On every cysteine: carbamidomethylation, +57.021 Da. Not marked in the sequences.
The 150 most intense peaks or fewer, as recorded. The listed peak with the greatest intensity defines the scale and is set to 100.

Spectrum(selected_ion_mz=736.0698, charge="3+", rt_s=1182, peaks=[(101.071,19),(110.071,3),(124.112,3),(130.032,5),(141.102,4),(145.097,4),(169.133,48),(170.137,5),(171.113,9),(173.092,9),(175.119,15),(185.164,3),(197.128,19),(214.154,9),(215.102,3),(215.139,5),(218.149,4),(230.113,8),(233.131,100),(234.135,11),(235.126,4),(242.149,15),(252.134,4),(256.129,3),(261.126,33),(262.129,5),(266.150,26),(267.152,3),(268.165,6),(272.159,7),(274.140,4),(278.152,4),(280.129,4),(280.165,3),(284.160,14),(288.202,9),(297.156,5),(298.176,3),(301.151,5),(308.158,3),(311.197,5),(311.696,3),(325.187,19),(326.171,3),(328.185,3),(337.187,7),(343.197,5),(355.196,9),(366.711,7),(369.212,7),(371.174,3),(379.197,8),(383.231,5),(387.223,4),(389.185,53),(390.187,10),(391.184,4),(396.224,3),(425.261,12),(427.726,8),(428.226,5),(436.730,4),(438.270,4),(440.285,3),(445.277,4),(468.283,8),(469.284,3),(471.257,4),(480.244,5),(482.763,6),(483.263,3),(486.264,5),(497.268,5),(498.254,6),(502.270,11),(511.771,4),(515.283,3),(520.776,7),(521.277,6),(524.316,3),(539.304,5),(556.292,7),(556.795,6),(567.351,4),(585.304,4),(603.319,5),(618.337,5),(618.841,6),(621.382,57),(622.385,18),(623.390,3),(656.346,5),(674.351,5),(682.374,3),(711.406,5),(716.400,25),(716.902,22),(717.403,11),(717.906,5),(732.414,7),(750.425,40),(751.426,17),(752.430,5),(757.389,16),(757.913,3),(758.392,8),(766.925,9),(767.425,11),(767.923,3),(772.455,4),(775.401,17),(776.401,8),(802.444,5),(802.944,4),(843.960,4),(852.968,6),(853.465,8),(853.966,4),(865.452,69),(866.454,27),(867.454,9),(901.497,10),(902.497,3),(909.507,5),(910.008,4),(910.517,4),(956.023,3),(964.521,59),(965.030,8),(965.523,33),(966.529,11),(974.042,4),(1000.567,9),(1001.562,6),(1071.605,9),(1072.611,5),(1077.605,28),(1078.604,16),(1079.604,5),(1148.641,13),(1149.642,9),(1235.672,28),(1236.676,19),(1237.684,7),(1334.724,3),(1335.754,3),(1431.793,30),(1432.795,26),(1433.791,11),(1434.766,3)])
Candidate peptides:
1. M(ox)IQLTATPVSALVDEPVHIR - very strong
Modifications: oxidation on M1 | Chemical formula: C97H164N26O30S | Calculated mass: 2205.1827 Da | Precursor error: +2.2 ppm | Cleavages seen: 16 of 19 | Source protein: Bile acid-CoA:amino acid N-acyltransferase (BAAT, Q14032) | Species: Homo sapiens | Measured neutral mass: 2205.188 Da | Order not fixed by the main ion series: M1-I2, P8-V9, P16-V17
Labelled peaks: 101.071 = imm Q; 110.071 = imm H; 145.097 = TA-28 internal; 173.092 = TA internal; 175.119 = y1; 197.128 = b2-64; 214.154 = IQ-28 internal; 215.102 = VD internal; 215.139 = LT internal; 233.131 = a2; 234.135 = a2 iso1; 242.149 = IQ internal; 256.129 = TAT-18 internal; 261.126 = b2; 262.129 = b2 iso1; 266.150 = PVS-18 internal; 267.152 = PVS-18 internal iso1; 272.159 = SAL internal; 274.140 = TAT internal; 280.165 = TPV-18 internal; 284.160 = PVS internal; 288.202 = y2; 298.176 = TPV internal; 308.158 = EPV-18 internal; 311.197 = y5^2; 311.696 = y5^2 iso1; 325.187 = b3-64; 326.171 = EPV internal; 328.185 = LVD internal; 343.197 = QLT internal; 355.196 = PVSA internal; 366.711 = y6-18^2; 369.212 = ATPV internal; 371.174 = b3-18; 387.223 = LTAT internal; 389.185 = b3; 390.187 = b3 iso1; 425.261 = y3; 438.270 = b4-64; 468.283 = PVSAL internal; 469.284 = PVSAL internal iso1; 482.763 = y8^2; 483.263 = y8^2 iso1; 502.270 = b4; 539.304 = y9^2; 567.351 = PVSALV internal; 585.304 = b5-18; 603.319 = b5; 618.337 = y11^2; 618.841 = y11^2 iso1; 621.382 = y5; 622.385 = y5 iso1; 623.390 = y5 iso2; 656.346 = b6-18; 674.351 = b6; 711.406 = b7-64; 716.400 = y13^2; 716.902 = y13^2 iso1; 717.403 = y13^2 iso2; 717.906 = y13^2 iso3; 732.414 = y6-18; 750.425 = y6; 751.426 = y6 iso1; 752.430 = y6 iso2; 757.389 = b7-18; 757.913 = y14-18^2; 758.392 = b7-18 iso1; 766.925 = y14^2; 767.425 = y14^2 iso1; 767.923 = y14^2 iso2; 775.401 = b7; 776.401 = b7 iso1; 802.444 = y15^2; 802.944 = y15^2 iso1; 843.960 = y16-18^2; 852.968 = y16^2; 853.465 = y16^2 iso1; 853.966 = y16^2 iso2; 865.452 = y7; 866.454 = y7 iso1; 867.454 = y7 iso2; 909.507 = y17^2; 910.008 = y17^2 iso1; 910.517 = y17^2 iso2; 964.521 = y8; 965.523 = y8 iso1; 966.529 = y8 iso2; 1077.605 = y9; 1078.604 = y9 iso1; 1079.604 = y9 iso2; 1148.641 = y10; 1149.642 = y10 iso1; 1235.672 = y11; 1236.676 = y11 iso1; 1237.684 = y11 iso2; 1431.793 = y13; 1432.795 = y13 iso1; 1433.791 = y13 iso2

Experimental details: The sample was sourced from Homo sapiens. The proteins were cleaved with trypsin. Fragmentation was done with HCD.